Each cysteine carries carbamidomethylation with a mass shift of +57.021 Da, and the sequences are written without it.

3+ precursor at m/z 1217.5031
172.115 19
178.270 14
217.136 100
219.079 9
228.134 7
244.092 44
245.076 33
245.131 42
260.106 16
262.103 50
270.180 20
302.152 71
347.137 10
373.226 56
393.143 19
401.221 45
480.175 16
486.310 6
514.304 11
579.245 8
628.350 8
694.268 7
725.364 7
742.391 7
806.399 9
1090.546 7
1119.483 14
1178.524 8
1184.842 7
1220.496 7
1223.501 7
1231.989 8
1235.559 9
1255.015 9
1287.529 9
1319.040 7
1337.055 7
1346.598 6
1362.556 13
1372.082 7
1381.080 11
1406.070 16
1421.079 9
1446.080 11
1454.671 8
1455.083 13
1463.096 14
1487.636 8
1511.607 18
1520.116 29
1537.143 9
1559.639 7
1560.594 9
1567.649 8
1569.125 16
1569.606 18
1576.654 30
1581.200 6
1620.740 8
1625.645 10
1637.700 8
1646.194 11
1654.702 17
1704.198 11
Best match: MIGVLNNSSESDEEES[+79.9663]NDEKQKAQDVDVSMQD (low, 55%) or MIGVLNNSSES[+79.9663]DEEESNDEKQKAQDVDVSMQD (very low, 35%) or MIGVLNNSS[+79.9663]ESDEEESNDEKQKAQDVDVSMQD (very low, 5%)
Precursor neutral mass: 3649.487 Da
Peak assignments, taking the likeliest candidate: a2 217.136; SM internal 219.079; LN internal 228.134; y2-H2O 244.092; y2-NH3 245.076; b2 245.131; MQ internal 260.106; y2 262.103; IGV internal 270.180; b3 302.152; SMQ internal 347.137; a4 373.226; y3 393.143; b4 401.221; y4 480.175; a5 486.310; b5 514.304; y5 579.245; b6 628.350; y6 694.268; b7-NH3 725.364; b7 742.391; precursor-H3PO4(3+) 1184.842; y11 1235.559; y23-H3PO4(2+) 1319.040; y12-NH3 1346.598; y24-H3PO4(2+) 1362.556; b24(2+) 1372.082; y25-H3PO4(2+) 1406.070; b25-NH3(2+) 1421.079; y26-H3PO4(2+) 1463.096; b14-H2O 1487.636; y27-H3PO4(2+) 1520.116; y27-NH3(2+) 1560.594; y28-H3PO4(2+) 1576.654; y14 1620.740; y28(2+) 1625.645; y30-H3PO4(2+) 1654.702

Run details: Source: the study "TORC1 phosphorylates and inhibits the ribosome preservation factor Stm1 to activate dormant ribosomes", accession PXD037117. Species in the dataset: Saccharomyces cerevisiae and Homo sapiens. The sample: extract: phosphopeptides (Fe(III)-IMAC enrichment). MS instrument: Orbitrap Fusion Lumos.